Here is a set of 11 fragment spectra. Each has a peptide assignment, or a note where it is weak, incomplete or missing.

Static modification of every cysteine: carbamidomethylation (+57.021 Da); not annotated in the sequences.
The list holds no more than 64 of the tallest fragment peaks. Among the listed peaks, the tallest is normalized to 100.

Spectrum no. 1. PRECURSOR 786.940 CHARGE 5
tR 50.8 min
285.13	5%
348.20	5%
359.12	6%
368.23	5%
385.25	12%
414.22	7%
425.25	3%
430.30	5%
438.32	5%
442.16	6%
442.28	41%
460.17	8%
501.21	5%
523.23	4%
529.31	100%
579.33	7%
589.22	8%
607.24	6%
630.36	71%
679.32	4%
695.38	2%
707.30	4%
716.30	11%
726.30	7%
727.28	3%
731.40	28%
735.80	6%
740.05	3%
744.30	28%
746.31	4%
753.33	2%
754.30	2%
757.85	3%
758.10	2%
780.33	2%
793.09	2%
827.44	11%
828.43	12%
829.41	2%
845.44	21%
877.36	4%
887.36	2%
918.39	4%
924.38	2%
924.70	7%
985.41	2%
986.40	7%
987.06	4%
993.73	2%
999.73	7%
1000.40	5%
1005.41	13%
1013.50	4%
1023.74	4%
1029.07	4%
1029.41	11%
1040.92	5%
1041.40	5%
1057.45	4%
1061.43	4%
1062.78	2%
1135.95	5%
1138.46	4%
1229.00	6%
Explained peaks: 385.25 y3 +PIR, 442.28 y4 +G, 529.31 y5 +S, 630.36 y6 +T, 731.40 y7 +T, 845.44 y8 +N, 359.12 b3 +DQD, 460.17 b4 +T, 607.24 b5 +F, 744.30 b6 +H, 985.41 b9 +PSG, 1040.92 b20^2+, 924.38 b27^3+, 986.40 b29^3+ +EG, 1005.41 b30^3+ +G, 1029.07 b31^3+ +A, 368.23 y3-17, 425.25 y4-17, 827.44 y8-18, 828.43 y8-17, 414.22 y8-18^2+, 1013.50 y11-17, 679.32 y14-17^2+, 442.16 b4-18, 589.22 b5-18, 716.30 a6, 285.13 int FH, 501.21 int DTFH, 523.23 int PSGGSH, 1029.41 b31^3+ isotope
Top candidate: DQDTFHPSGGSHTTHGSESDGHSHGSQEGGANTTSGPIR picked at isotope +1 (prob. 0.85)
Species: Homo sapiens
Order not fixed by the main ion series: D1-D3, P7-G9, G10-D20, G21-Q27, E28-G29, P37-R39

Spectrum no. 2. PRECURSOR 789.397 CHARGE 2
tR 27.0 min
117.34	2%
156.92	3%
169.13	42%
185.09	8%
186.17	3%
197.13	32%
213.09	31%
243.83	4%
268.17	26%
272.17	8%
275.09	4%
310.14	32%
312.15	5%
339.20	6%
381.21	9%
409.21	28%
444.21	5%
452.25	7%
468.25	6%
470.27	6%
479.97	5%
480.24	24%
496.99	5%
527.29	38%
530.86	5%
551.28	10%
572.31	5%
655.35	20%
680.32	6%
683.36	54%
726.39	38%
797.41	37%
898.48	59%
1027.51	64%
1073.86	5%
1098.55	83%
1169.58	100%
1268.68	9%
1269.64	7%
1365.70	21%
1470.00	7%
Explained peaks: 272.17 y2 +PR, 470.27 y4 +PT, 527.29 y5 +G, 655.35 y6 +Q, 726.39 y7 +A, 797.41 y8 +A, 898.48 y9 +T, 1027.51 y10 +E, 1098.55 y11 +A, 1169.58 y12 +A, 1365.70 y14 +PV, 683.36 y14^2+, 213.09 b2 +PD, 310.14 b3 +P, 409.21 b4 +V, 480.24 b5 +A, 551.28 b6 +A, 680.32 b7 +E, 185.09 a2, 381.21 a4, 452.25 a5, 169.13 int PV-28, 197.13 int PV, 268.17 int PVA, 312.15 int DPV, 339.20 int PVAA
Top candidate: PDPVAAETAAQGPTPR (prob. 0.99)
Species: Homo sapiens
Order not fixed by the main ion series: P1-D2, P13-T14, P15-R16

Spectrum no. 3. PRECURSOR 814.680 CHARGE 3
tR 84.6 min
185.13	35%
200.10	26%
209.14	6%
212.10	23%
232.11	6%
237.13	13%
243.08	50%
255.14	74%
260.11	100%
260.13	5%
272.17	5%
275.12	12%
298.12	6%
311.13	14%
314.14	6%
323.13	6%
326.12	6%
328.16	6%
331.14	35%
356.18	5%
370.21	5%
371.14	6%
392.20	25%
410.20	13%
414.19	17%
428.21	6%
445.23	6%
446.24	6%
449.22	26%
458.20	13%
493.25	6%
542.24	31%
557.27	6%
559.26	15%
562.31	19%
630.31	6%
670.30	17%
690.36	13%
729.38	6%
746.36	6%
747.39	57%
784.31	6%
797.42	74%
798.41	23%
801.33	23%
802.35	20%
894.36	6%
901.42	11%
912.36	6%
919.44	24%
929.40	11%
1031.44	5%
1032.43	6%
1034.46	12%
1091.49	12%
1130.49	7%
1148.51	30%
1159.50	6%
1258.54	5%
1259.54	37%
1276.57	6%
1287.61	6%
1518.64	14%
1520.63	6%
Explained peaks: 255.14 y2 +HV, 392.20 y3 +H, 449.22 y4 +G, 562.31 y5 +L, 690.36 y7 +GA, 747.39 y8 +G, 919.44 y10 +GD, 1034.46 y11 +D, 1091.49 y12 +G, 1148.51 y13 +G, 1276.57 y14 +Q, 237.13 y2-18, 901.42 y10-18, 1130.49 y13-18, 1259.54 y14-17, 1518.64 y16-17, 371.14 b3-18, 328.16 int QAQ, 331.14 int AQM
Top candidate: [Acetyl]-M[Oxidation]QAQMQMQMQGGDGDGGALGHHV (prob. 0.45); or [Acetyl]-MQAQM[Oxidation]QMQMQGGDGDGGALGHHV (prob. 0.35); or [Acetyl]-MQAQMQM[Oxidation]QMQGGDGDGGALGHHV (prob. 0.15)
Species: Homo sapiens

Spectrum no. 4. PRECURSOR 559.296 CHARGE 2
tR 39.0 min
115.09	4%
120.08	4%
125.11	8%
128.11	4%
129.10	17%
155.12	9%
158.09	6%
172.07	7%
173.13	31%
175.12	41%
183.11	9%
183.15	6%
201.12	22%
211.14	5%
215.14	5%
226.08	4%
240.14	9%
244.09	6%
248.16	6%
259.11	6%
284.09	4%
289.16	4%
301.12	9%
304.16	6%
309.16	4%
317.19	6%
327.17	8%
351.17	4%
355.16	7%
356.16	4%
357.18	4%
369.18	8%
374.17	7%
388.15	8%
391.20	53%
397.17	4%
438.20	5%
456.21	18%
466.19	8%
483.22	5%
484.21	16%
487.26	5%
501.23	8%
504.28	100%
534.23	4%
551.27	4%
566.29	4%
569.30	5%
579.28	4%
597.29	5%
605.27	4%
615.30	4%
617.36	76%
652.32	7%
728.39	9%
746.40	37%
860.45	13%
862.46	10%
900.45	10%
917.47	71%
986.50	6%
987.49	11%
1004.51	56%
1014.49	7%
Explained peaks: 175.12 y1 +R, 304.16 y2 +E, 391.20 y3 +S, 504.28 y4 +I, 617.36 y5 +I, 746.40 y6 +E, 860.45 y7 +N, 917.47 y8 +G, 1004.51 y9 +S, 201.12 b2 +LS, 501.23 b5 +GNE, 158.09 y1-17, 374.17 y3-17, 487.26 y4-17, 728.39 y6-18, 900.45 y8-17, 986.50 y9-18, 183.11 b2-18, 240.14 b3-18, 355.16 b4-17, 483.22 b5-18, 484.21 b5-17, 597.29 b6-17, 173.13 a2, 172.07 int GN, 226.08 int NE-18, 244.09 int NE, 259.11 int SGN, 301.12 int GNE, 357.18 int NEI, 388.15 int SGNE
Top candidate: LSGNEIISER (prob. 0.99)
Species: Homo sapiens
Order not fixed by the main ion series: none

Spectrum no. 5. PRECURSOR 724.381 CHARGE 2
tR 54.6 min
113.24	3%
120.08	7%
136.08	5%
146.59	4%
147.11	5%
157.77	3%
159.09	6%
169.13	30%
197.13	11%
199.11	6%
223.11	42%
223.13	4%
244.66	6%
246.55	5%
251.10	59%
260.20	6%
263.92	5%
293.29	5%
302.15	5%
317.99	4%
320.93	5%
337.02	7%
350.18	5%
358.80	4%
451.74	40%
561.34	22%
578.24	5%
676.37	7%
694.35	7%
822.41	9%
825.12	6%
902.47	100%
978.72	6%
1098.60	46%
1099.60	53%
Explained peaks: 147.11 y1 +K, 260.20 y2 +L, 561.34 y5 +GPF, 676.37 y6 +D, 902.47 y8 +PE, 451.74 y8^2+, 1098.60 y10 +PV, 251.10 b2 +SY, 350.18 b3 +V, 223.11 a2, 169.13 int VP-28, 197.13 int VP, 302.15 int GPF, 120.08 immonium F, 136.08 immonium Y, 1099.60 y10 isotope
Top candidate: SYVPVPEDGPFLK (prob. 0.99)
Species: Homo sapiens
Order not fixed by the main ion series: S1-Y2, P4-V5, P6-E7, G9-F11

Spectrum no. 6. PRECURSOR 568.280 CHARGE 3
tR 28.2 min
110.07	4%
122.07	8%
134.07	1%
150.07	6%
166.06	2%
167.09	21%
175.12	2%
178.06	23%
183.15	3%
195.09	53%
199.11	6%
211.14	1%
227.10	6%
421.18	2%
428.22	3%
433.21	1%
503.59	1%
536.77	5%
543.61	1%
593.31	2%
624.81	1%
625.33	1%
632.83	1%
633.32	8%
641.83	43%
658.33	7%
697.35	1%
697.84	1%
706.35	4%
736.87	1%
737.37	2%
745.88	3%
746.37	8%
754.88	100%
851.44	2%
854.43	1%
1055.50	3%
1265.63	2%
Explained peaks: 175.12 y1 +R, 433.21 y4 +GNS, 658.33 y6 +PQ, 536.77 y10^2+, 593.31 y11^2+ +L, 641.83 y12^2+ +P, 706.35 y13^2+ +E, 754.88 y14^2+ +P, 503.59 y14^3+, 195.09 b2 +GH, 421.18 b4 +PE, 854.43 y8-17, 1055.50 y10-17, 1265.63 y12-17, 632.83 y12-18^2+, 633.32 y12-17^2+, 697.35 y13-18^2+, 697.84 y13-17^2+, 745.88 y14-18^2+, 746.37 y14-17^2+, 167.09 a2, 183.15 int PL-28, 199.11 int PE-28, 211.14 int PL, 227.10 int PE, 110.07 immonium H
Top candidate: GHPEPLSNGRPQGNSR (prob. 0.90)
Species: Homo sapiens
Order not fixed by the main ion series: G1-H2, S7-R10, P11-Q12, G13-S15

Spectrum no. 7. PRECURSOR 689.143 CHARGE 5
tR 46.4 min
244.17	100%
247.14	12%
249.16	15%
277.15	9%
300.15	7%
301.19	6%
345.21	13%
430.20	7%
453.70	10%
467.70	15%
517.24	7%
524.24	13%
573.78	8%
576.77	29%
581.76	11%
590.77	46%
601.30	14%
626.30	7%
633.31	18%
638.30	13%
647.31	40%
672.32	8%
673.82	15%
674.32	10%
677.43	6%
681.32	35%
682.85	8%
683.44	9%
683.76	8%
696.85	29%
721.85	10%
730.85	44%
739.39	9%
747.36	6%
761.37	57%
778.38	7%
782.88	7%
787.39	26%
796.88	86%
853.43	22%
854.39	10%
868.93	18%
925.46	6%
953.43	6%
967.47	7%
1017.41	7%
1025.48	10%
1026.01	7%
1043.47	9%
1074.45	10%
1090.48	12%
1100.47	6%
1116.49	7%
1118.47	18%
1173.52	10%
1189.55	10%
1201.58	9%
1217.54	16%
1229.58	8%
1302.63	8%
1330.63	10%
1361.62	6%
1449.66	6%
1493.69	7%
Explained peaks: 244.17 y2 +PK, 345.21 y3 +T, 601.30 y10^2+, 1361.62 y11 +C, 681.32 y11^2+, 730.85 y12^2+ +V, 787.39 y13^2+ +L, 868.93 y14^2+ +Y, 925.46 y15^2+ +L, 247.14 b2 +FV, 626.30 b5 +NQH, 739.39 b6 +L, 1043.47 b9 +CGS, 590.77 b10^2+ +H, 647.31 b11^2+ +L, 696.85 b12^2+ +V, 761.37 b13^2+ +E, 796.88 b14^2+ +A, 853.43 b15^2+ +L, 672.32 y11-18^2+, 721.85 y12-18^2+, 778.38 y13-18^2+, 581.76 b10-18^2+, 249.16 int LY-28, 277.15 int LY, 300.15 int VEA
Top candidate: FVNQHLCGSHLVEALYLVCGERGFFYTPK (prob. 0.99)
Order not fixed by the main ion series: F1-V2, N3-H5, C7-S9, G20-Y26, P28-K29

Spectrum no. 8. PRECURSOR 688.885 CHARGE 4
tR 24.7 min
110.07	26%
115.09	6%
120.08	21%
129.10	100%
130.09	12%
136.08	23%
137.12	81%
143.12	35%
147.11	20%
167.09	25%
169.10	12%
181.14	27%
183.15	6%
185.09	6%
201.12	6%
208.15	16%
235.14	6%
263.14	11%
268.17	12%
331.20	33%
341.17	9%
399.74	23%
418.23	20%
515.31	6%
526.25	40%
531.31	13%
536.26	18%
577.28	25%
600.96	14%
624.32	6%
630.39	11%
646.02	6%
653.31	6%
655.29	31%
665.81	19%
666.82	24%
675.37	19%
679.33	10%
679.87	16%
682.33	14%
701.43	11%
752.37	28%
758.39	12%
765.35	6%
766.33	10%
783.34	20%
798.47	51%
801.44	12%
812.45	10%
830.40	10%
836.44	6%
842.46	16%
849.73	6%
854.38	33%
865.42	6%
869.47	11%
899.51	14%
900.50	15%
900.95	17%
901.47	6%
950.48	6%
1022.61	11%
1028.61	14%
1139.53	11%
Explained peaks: 147.11 y1 +K, 331.20 y3 +PS, 418.23 y4 +S, 531.31 y5 +L, 630.39 y6 +V, 701.43 y7 +A, 798.47 y8 +P, 399.74 y8^2+, 899.51 y9 +T, 1028.61 b9, 812.45 b15^2+, 129.10 y1-18, 130.09 y1-17, 268.17 int PAV, 120.08 immonium F
Top candidate: KVAFLRQNAPPKGTDTQTPAVLSPSK picked at isotope +1 (prob. 0.90)
Species: Homo sapiens
Order not fixed by the main ion series: K1-A9, P10-D15, T16-Q17, P24-S25

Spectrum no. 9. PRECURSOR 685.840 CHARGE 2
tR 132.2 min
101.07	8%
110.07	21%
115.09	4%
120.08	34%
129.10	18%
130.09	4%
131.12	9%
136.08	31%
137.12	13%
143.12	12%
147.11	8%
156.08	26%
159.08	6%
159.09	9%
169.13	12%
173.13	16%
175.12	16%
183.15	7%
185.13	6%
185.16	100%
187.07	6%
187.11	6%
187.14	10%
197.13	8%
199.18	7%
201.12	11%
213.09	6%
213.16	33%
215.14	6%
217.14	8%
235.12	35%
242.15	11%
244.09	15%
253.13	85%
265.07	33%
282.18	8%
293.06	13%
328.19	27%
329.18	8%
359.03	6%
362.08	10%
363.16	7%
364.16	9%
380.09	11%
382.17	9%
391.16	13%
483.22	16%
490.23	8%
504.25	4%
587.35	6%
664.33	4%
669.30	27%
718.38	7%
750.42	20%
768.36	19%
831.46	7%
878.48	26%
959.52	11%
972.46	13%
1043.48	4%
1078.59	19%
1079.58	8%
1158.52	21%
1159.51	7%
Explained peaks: 156.08 y1 +H, 253.13 y2 +P, 382.17 y3 +E, 483.22 y4 +T, 669.30 y5 +W, 768.36 y6 +V, 972.46 y8 +GF, 1158.52 y10 +DA, 213.16 b2 +LV, 328.19 b3 +D, 235.12 y2-18, 364.16 y3-18, 185.16 a2, 159.08 int DA-28, 187.07 int DA, 244.09 int DAG, 391.16 int DAGF, 110.07 immonium H, 120.08 immonium F, 159.09 immonium W
Top candidate: LVDAGFVWTEPH (prob. 0.99)
Species: Homo sapiens
Order not fixed by the main ion series: L1-V2, G5-F6

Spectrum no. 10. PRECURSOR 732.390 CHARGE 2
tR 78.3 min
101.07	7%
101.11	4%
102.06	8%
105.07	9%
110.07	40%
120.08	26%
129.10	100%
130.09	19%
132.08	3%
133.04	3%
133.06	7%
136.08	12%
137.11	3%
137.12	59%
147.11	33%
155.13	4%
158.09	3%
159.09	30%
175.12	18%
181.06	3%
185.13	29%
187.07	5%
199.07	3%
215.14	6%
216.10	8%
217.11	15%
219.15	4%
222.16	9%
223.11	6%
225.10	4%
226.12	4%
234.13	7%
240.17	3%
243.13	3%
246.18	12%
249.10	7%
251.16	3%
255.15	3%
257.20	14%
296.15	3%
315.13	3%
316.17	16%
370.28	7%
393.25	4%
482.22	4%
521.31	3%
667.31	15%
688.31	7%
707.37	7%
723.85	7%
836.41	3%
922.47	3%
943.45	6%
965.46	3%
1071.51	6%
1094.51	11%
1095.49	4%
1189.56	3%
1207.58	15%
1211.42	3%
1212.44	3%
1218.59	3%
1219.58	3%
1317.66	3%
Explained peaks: 147.11 y1 +K, 246.18 y2 +V, 393.25 y3 +F, 521.31 y4 +Q, 707.37 y6 +GE, 836.41 y7 +E, 965.46 y8 +E, 1094.51 y9 +E, 1207.58 y10 +L, 257.20 b2 +KK, 370.28 b3 +L, 943.45 b8, 1071.51 b9 +Q, 1218.59 b10 +F, 1317.66 b11 +V, 129.10 y1-18, 130.09 y1-17, 1189.56 y10-18, 240.17 b2-17, 101.11 a1, 315.13 int GEQ, 101.07 immonium Q, 102.06 immonium E, 120.08 immonium F, 1219.58 b10 isotope
Top candidate: KKLEEEGEQFVK (prob. 0.99)
Species: Homo sapiens
Order not fixed by the main ion series: G7-E8

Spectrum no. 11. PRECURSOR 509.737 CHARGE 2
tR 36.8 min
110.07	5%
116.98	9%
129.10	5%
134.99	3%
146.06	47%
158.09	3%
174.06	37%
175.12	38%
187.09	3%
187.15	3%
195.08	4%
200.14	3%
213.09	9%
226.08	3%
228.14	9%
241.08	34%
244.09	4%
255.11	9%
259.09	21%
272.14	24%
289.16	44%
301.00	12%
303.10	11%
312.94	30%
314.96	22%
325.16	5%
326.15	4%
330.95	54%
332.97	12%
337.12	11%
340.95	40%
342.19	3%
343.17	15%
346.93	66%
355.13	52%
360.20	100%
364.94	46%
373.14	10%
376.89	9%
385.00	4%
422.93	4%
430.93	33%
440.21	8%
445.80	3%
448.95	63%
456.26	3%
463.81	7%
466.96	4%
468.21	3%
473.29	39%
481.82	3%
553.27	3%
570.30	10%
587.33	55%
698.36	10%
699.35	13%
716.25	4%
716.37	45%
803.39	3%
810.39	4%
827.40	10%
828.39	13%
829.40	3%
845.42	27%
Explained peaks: 175.12 y1 +R, 289.16 y2 +N, 360.20 y3 +A, 473.29 y4 +L, 587.33 y5 +N, 716.37 y6 +E, 845.42 y7 +E, 174.06 b1 +[Acetyl]-M, 303.10 b2 +E, 158.09 y1-17, 272.14 y2-17, 342.19 y3-18, 343.17 y3-17, 456.26 y4-17, 570.30 y5-17, 698.36 y6-18, 699.35 y6-17, 827.40 y7-18, 828.39 y7-17, 146.06 a1, 200.14 int NL-28, 226.08 int EN-18, 228.14 int NL, 241.08 int EE-18, 244.09 int EN, 259.09 int EE, 355.13 int EEN-18, 373.14 int EEN
Top candidate: [Acetyl]-MEENLANR (prob. 0.99)
Species: Homo sapiens
Order not fixed by the main ion series: none

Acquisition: Species: Homo sapiens. Fragmentation mode: HCD.